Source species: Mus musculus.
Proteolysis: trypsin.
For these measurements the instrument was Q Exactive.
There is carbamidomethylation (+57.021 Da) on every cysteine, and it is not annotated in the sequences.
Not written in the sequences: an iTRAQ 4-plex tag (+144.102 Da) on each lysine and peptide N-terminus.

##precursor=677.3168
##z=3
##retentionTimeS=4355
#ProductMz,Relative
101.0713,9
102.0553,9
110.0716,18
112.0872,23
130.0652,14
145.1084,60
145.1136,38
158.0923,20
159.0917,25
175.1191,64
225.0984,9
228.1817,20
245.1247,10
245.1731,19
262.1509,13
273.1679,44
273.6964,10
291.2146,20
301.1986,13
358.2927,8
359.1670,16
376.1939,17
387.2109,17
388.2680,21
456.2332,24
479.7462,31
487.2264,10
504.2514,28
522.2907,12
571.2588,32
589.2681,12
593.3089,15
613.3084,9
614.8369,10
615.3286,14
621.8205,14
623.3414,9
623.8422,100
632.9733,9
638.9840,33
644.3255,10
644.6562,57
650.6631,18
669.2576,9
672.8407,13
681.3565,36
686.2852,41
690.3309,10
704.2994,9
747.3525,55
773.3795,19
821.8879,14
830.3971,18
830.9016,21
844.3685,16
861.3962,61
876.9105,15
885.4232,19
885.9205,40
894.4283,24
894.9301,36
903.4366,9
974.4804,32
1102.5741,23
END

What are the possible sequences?
QNS[Phospho]DDKLNGWQNSR - confident

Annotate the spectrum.
y9^2 (623.8422), y1 (175.1191), y7 (861.3962), tag ion (145.1084), p-H3PO4^3 (644.6562), y6 (747.3525), b1 (273.1679), b5-H3PO4 (686.2852), y10^2 (681.3565), y8 (974.4804), b4-H3PO4 (571.2588), b6-H3PO4^2 (479.7462), y4 (504.2514), imm. W (159.0917), b3-H3PO4 (456.2332), imm. R-NH3 (112.0872), y13-H3PO4^2 iso1 (830.9016), y1-NH3 (158.0923), y12-H3PO4^2 (773.3795), a1 (245.1731), y13-H3PO4^2 (830.3971), b2 (387.2109), y3 (376.1939), y3-NH3 (359.1670), y7-NH3 (844.3685), b8-H3PO4^2 (593.3089), y9-NH3^2 (615.3286), b9-H3PO4^2 (621.8205), y10-NH3^2 (672.8407), y2 (262.1509), y2-NH3 (245.1247), y5 (690.3309), y4-NH3 (487.2264), y9-H2O^2 (614.8369), imm. Q (101.0713)

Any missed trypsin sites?
The peptide has 1, after K6.

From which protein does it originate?
Protein Smaug homolog 1 (Samd4a, Q8CBY1), residues 181 to 194 (not unique: other genes encoding it, 1).

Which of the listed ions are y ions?
y1, y2, y3, y4, y5, y6, y7, y8, y9 and y10.

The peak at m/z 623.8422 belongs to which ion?
At m/z 623.8422 the ion is y9^2, which denotes the last 9 residues (KLNGWQNSR), charge 2+.